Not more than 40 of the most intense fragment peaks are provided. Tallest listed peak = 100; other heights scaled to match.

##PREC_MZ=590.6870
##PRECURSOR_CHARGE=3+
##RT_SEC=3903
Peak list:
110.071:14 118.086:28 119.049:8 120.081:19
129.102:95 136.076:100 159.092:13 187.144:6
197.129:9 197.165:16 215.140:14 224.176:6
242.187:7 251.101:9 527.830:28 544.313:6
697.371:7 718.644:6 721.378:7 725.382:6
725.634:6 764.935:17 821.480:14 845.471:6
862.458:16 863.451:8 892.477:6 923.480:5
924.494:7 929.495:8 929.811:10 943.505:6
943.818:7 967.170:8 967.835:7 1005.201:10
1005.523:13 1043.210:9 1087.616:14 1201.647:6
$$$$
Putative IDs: {"KLTLLNPKGRIWTMV": 0.90}
Theoretical neutral mass: 1769.0386 Da; Cleavages seen: 6 of 14; Source protein: ATP-citrate synthase (ACLY, P53396); Order not shown by the fragments: T3-L5, P7-K8, G9-M14
Ion assignments:
- 118.09: y1
- 159.09: imm W
- 224.18: b2-H2O
- 242.19: b2
- 544.31: y9++
- 764.94: y13++
- 821.48: y14++
- 862.46: y7
- 1087.62: y9
- 1201.65: y10

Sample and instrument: Species in the dataset: Escherichia coli and Homo sapiens. Recorded for this sample: strain: A549; material: cells. Protease treatment was omitted before the peptides were measured. Spectra from Orbitrap Exploris 480, fragmentation method HCD.